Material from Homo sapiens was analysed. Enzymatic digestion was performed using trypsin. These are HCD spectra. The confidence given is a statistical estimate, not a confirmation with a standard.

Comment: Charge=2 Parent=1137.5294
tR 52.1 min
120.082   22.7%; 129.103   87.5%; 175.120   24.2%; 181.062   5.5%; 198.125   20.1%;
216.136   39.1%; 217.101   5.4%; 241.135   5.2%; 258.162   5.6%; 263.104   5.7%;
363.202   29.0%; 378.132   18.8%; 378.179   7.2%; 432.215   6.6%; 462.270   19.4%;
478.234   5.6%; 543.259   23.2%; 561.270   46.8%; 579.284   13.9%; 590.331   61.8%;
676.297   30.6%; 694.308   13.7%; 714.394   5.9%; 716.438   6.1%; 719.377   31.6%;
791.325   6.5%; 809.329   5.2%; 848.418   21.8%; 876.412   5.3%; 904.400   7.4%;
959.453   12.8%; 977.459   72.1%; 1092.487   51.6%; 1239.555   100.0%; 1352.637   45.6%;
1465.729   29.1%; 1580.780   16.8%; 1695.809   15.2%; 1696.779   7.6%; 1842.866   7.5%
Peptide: ESSKFDDLIFDEEEGAVSTR, 0.99
Explained peaks:
mz,ion
120.08,Imm-F
175.12,y_1
198.13,int. SK-H2O
216.14,int. SK
258.16,y_2-H2O
263.10,int. FD
363.20,y_3
378.13,int. FDD
432.22,b_4
462.27,y_4
478.23,int. SKFD
561.27,b_5-H2O
579.28,b_5
590.33,y_6
676.30,b_6-H2O
694.31,b_6
719.38,y_7
791.33,b_7-H2O
809.33,b_7
848.42,y_8
904.40,b_8-H2O
959.45,y_9-H2O
977.46,y_9
1092.49,y_10
1239.56,y_11
1352.64,y_12
1465.73,y_13
1580.78,y_14
1695.81,y_15
1842.87,y_16